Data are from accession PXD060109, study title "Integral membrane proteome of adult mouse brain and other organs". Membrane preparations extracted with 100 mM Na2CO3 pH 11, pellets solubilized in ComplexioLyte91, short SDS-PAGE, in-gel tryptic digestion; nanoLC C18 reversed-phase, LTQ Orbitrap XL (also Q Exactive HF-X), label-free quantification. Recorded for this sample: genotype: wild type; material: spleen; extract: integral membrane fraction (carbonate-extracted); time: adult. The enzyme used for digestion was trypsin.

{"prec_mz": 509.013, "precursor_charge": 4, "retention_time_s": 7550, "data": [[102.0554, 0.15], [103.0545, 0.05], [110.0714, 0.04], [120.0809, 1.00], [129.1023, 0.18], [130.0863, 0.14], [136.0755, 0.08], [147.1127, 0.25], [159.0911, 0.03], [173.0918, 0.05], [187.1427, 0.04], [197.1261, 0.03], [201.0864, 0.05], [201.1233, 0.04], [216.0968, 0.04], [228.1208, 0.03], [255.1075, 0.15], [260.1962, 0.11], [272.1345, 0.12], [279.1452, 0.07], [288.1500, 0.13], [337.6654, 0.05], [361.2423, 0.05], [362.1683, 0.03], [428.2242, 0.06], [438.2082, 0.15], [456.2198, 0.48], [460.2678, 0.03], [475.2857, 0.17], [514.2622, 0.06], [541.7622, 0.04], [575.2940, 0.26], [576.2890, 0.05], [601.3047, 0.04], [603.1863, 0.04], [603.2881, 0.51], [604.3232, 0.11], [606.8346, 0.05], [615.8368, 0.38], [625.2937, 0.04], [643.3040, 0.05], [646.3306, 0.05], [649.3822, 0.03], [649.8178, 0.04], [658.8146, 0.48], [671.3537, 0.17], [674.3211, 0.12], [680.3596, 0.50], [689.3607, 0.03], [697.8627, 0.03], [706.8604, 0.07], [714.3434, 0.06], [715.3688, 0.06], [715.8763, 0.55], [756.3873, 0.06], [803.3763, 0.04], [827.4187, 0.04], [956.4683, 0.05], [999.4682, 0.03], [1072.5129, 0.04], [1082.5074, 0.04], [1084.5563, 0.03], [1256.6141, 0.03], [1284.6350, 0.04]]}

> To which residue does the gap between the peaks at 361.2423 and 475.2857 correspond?
That is a gap of 114.0434, so it matches asparagine (N) (residue mass 114.0429).

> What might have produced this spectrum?
DRPSFAELREDLENTLK
Match confidence: 0.99

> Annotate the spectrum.
102.0554 is E immonium, 120.0809 is F immonium, 129.1023 is y_1-H2O, 130.0863 is y_1-NH3, 147.1127 is y_1, 173.0918 is int(AE-CO), 201.0864 is int(AE), 216.0968 is int(NT), 255.1075 is b_2-NH3, 260.1962 is y_2, 272.1345 is b_2, 337.6654 is b_6(2+), 361.2423 is y_3, 428.2242 is a_4, 438.2082 is b_4-H2O, 456.2198 is b_4, 475.2857 is y_4, 514.2622 is int(LRED), 575.2940 is a_5, 601.3047 is b_10(2+), 603.2881 is b_5, 604.3232 is y_5, 606.8346 is y_10-H2O(2+), 615.8368 is y_10(2+), 646.3306 is a_6, 658.8146 is b_11(2+), 671.3537 is y_11-H2O(2+), 674.3211 is b_6, 680.3596 is y_11(2+), 715.8763 is y_12(2+)

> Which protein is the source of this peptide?
Tyrosine-protein kinase receptor UFO (Axl, Q00993), residues 786 to 802.

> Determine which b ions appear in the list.
b2, b4, b5, b6, b10 and b11.

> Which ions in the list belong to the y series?
y1, y2, y3, y4, y5, y10, y11 and y12.

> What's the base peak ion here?
The ion at m/z 120.0809 is F immonium, corresponding to the immonium ion of phenylalanine.